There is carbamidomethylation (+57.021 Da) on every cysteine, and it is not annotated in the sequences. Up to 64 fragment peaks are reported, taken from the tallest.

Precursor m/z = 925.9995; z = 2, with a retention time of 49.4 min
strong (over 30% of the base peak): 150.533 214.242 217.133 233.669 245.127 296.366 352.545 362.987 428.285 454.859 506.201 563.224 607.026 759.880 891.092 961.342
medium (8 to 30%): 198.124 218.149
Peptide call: (+26)-AFNM(ox)GLVASTYLLPLAK
Probability correct: 0.40
Next best: none close
Ion assignments:
a2	217.133
y2	218.149
b2	245.127
y4	428.285
b4	506.201
b5	563.224

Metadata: Organism: Flavobacterium johnsoniae UW101. Sample details: strain: UW101; material: soluble fraction; extract: SDS-PAGE gel bands, trypsin digest. For digestion, trypsin was used. Instrument = Orbitrap Fusion Lumos.